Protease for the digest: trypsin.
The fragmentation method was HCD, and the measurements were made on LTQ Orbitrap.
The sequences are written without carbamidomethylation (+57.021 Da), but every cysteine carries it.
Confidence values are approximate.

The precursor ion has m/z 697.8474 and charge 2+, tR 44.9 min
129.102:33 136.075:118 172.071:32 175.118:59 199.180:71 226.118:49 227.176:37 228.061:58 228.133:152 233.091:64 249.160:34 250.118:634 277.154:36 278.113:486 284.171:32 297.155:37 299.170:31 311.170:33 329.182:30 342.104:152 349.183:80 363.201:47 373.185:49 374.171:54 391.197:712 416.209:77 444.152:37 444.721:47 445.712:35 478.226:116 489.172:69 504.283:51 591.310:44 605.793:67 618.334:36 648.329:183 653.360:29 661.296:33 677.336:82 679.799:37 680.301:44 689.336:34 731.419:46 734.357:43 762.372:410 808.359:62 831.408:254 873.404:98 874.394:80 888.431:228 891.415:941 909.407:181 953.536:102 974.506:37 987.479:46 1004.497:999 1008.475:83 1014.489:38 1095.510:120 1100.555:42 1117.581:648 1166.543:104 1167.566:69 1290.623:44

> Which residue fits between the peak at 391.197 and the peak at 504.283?
The residue matching the gap of 113.086 is leucine or isoleucine (L/I), residue mass 113.084.

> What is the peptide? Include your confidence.
  KDFLEELEESR (90%)

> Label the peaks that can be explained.
y1 at 175.12; b2-H2O at 226.12; a3 at 363.20; b3-H2O at 373.19; b3-NH3 at 374.17; b3 at 391.20; b4 at 504.28; prec-NH3^2+ at 689.34; b6 at 762.37; y7-H2O at 873.40; y7-NH3 at 874.39; y7 at 891.42; b8-NH3 at 987.48; b8 at 1004.50